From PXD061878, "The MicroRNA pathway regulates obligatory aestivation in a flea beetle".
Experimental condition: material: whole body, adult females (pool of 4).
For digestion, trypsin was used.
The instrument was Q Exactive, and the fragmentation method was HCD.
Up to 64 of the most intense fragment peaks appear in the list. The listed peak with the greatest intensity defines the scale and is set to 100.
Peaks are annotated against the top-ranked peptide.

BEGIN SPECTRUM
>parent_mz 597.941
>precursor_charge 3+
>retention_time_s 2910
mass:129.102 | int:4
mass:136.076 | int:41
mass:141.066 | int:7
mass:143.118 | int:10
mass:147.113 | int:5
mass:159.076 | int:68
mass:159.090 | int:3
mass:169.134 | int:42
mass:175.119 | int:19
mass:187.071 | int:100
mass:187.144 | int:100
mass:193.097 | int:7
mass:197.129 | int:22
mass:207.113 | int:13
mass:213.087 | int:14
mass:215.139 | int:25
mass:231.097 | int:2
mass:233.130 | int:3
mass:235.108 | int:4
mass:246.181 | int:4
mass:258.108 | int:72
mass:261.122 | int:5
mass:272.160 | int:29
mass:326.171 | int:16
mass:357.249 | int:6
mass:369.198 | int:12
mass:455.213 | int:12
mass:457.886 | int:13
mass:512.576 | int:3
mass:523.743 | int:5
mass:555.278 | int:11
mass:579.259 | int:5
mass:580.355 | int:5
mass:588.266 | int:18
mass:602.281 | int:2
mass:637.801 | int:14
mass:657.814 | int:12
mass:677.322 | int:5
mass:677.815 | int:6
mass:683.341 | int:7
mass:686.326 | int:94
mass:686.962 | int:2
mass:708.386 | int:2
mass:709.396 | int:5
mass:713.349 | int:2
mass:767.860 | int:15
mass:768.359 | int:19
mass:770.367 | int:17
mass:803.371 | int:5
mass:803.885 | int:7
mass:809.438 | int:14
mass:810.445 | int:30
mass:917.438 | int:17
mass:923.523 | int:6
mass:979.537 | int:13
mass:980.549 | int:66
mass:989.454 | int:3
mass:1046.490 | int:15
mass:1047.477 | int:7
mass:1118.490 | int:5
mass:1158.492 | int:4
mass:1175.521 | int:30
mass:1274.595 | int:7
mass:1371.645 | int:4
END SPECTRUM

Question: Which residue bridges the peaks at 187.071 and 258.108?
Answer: With a residue mass of 71.037, alanine (A) matches the gap of 71.037.

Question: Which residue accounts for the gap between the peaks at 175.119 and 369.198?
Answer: For a gap of 194.079, the match is histidine (H) with carbamidomethylation, with residue mass 194.080.

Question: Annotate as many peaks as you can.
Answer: 175.119 [y1 +R], 369.198 [y2 +H(+57.02)], 555.278 [y3 +W], 683.341 [y4 +Q], 770.367 [y5 +S], 917.438 [y6 +F], 1046.490 [y7 +E], 523.743 [y7++], 1175.521 [y8 +E], 588.266 [y8++], 1274.595 [y9 +V], 637.801 [y9++], 1371.645 [y10 +P], 686.326 [y10++], 767.860 [y11++ +Y], 803.371 [y12++ +A], 187.071 [b2 +DA], 258.108 [b3 +A], 1158.492 [y8-NH3], 579.259 [y8-H2O++], 677.322 [y10-H2O++], 677.815 [y10-NH3++], 159.076 [a2], 169.134 [int PV-CO], 197.129 [int PV], 207.113 [int AY-CO], 233.130 [int YP-CO], 235.108 [int AY], 261.122 [int YP], 326.171 [int PVE], 455.213 [int PVEE], 602.281 [int PVEEF], 136.076 [immonium Y], 159.090 [immonium W], 768.359 [y11++ 13C]

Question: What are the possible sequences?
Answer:
1) DAAYPVEEFSQWH(+57.02)R [90%]

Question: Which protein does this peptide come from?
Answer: Uncharacterized protein (PSYICH_LOCUS1702, A0A9P0CBI3), residues 175 to 188.